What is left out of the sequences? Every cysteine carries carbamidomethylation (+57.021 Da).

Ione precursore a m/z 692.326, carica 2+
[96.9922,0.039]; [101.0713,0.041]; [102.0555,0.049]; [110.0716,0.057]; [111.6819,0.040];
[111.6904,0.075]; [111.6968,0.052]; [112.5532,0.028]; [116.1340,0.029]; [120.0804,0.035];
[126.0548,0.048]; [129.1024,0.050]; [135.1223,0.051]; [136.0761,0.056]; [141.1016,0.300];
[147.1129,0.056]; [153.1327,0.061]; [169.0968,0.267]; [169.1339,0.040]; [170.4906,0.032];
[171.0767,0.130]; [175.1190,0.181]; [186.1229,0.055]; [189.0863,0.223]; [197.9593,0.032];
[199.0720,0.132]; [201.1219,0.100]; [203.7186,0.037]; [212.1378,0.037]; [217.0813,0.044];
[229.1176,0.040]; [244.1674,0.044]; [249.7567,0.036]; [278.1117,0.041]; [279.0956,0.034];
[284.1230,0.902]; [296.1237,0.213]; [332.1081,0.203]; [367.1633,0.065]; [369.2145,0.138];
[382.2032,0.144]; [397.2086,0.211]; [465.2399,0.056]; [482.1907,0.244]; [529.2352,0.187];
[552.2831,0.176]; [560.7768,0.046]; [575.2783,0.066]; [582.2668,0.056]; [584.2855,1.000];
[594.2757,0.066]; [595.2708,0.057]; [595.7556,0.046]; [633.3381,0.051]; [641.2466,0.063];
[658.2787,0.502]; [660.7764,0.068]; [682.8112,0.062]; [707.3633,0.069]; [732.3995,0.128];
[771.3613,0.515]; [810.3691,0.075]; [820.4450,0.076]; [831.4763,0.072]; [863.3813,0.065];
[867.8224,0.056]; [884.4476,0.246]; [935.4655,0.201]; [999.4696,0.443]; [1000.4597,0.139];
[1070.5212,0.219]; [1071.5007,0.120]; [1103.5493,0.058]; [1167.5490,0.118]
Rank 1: ESPADLLEM(ox)NDK(+6) [99%]
Modified residues: oxidation on M9 and a heavy SILAC label on K12; Chemical formula: C50[13C]6H92N14O24S; Calculated mass: 1382.6331 Da; Matched intensity: 70%; Bond coverage: 9 of 11; Taxon: Mus musculus; Order not fixed by the main ion series: E1-S2, N10-D11
Labelled peaks:
y1 153.1327
y3 382.2032
y4 529.2352
y5 658.2787
y6 771.3613
y7 884.4476
y8 999.4696
y9 1070.5212
y10 1167.5490
y10^2+ 584.2855
b2 217.0813
y1-18 135.1223
y4-64 465.2399
y5-17 641.2466
y6-64 707.3633
y7-64 820.4450
y10-64^2+ 552.2831
y10-18^2+ 575.2783
b2-18 199.0720
b3-18 296.1237
b4-18 367.1633
b5-18 482.1907
b6-18 595.2708
a1 102.0555
a2 189.0863
int. PA-28 141.1016
int. PA 169.0968
int. DL-28 201.1219
int. DL 229.1176
int. PAD 284.1230
int. PADL 397.2086

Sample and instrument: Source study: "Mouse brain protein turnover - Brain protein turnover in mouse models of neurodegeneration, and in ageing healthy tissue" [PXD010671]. The specimen is from Mus musculus. Experimental condition: medium: heavy lysine (13C6-lysine) diet. Peptides were generated by digestion with trypsin. Spectra from Q Exactive, fragmentation method HCD.